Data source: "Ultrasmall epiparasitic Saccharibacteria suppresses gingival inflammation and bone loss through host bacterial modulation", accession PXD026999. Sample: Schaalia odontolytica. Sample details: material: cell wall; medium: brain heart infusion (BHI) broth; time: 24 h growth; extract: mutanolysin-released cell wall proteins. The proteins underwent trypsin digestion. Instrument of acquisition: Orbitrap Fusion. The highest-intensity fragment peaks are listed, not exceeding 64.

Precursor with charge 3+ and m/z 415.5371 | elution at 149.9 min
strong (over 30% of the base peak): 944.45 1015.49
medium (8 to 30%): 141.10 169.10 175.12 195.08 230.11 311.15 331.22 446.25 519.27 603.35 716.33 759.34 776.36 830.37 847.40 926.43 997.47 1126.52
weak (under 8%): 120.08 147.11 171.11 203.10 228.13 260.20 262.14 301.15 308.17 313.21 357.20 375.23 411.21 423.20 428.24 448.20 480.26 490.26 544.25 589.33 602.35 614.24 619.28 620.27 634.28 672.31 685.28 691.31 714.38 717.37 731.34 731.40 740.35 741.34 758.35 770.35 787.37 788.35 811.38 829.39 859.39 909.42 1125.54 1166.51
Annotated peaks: y1 = 175.12, y2 = 331.22, y3 = 446.25, y7 = 776.36, y8 = 847.40, y9 = 944.45, y10 = 1015.49, b2 = 230.11, b3 = 301.15, y2-H2O = 313.21, y3-H2O = 428.24, y4-NH3 = 544.25, y6-NH3 = 672.31, y7-H2O = 758.35, y7-NH3 = 759.34, y8-H2O = 829.39, y8-NH3 = 830.37, y11-H2O = 1125.54, y11-NH3 = 1126.52, AP-CO internal = 141.10, AP internal = 169.10
Possible peptides:
1) TQAPASGADDRR (99%)
Modified residues: none | Error: -0.8 ppm | Bond coverage: 7 of 11 | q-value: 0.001 | Source protein: Fe-S cluster assembly protein SufB (APY09_07420, A0A0V8RQE3) | Position in protein: 2-13 | Taxon: Schaalia odontolytica | Neutral mass: 1243.589 Da | Residues whose order the peaks leave open: T1-Q2, S6-D9